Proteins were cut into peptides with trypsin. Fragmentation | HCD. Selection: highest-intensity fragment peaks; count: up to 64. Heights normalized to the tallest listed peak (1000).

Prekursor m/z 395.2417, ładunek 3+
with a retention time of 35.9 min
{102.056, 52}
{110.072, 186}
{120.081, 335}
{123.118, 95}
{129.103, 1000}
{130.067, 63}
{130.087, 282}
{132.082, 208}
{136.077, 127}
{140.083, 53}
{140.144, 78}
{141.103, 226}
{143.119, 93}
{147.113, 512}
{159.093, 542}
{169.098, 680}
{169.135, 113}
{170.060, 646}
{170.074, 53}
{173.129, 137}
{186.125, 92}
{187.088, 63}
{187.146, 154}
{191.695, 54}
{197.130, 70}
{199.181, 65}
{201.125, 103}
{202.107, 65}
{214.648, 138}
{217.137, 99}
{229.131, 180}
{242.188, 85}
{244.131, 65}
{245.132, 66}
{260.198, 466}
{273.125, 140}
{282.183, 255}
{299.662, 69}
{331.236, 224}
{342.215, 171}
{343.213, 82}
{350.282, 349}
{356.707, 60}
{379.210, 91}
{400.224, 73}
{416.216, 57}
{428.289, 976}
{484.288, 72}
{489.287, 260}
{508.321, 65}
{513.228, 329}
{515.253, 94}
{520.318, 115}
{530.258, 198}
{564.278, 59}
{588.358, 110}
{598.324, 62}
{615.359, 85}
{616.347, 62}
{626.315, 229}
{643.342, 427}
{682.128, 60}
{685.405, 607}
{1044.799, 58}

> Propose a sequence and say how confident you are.
KDTANLIPALK (high, 99%)

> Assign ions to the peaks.
129.103 (y1-H2O+); 130.087 (y1-NH3+); 147.113 (y1+); 214.648 (y4++); 242.188 (y2-H2O+); 244.131 (b2+); 260.198 (y2+); 282.183 (int. IPA); 331.236 (y3+); 400.224 (int. TANL); 416.216 (b4+); 428.289 (y4+); 513.228 (b5-NH3+); 530.258 (b5+); 626.315 (b6-NH3+); 643.342 (b6+)

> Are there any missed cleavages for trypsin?
1 (after K1).